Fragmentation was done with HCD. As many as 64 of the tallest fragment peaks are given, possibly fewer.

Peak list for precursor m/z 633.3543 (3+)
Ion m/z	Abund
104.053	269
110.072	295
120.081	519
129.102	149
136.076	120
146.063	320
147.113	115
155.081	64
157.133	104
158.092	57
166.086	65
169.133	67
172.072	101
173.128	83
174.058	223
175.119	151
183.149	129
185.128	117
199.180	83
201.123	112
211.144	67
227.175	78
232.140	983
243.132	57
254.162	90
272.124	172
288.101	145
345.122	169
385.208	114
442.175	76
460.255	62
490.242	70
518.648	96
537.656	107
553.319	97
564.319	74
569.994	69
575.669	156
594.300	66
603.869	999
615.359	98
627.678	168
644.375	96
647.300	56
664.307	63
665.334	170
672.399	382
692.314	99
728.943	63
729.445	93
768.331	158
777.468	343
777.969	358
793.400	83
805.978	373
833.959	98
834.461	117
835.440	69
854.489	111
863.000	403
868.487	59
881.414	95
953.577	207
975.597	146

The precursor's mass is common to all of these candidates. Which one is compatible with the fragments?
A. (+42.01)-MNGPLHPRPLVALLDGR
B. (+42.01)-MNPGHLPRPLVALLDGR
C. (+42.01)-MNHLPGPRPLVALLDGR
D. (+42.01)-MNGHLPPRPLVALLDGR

Candidate A, (+42.01)-MNGPLHPRPLVALLDGR. A count of matched b and y ions gives 17 for A, 14 for B, 12 for C and 14 for D.

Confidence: 0.99
What each peak is: 603.87 is y11^2; 232.14 is y2; 863.00 is y16^2; 672.40 is y12^2; 805.98 is y15^2; 777.97 is y14^2+i; 777.47 is y14^2; 146.06 is a1; 110.07 is H immonium; 104.05 is M immonium; 174.06 is b1; 953.58 is y9; 345.12 is b3; 627.68 is precursor-NH3^3; 575.67 is y16^3; 175.12 is y1; 288.10 is b2; 183.15 is int PL-CO; 834.46 is b15^2+i; 185.13 is int AL; 854.49 is y16-NH3^2; 537.66 is y15^3; 157.13 is int AL-CO; 172.07 is int NG; 692.31 is b6; 833.96 is b15^2; 644.38 is y6; 518.65 is y14^3; 729.45 is y13^2+i; 254.16 is int PR; 199.18 is int LL-CO; 227.18 is int LL; 442.18 is b4; 211.14 is int PL; 155.08 is int GP; 728.94 is y13^2; 460.26 is y4; 158.09 is y1-NH3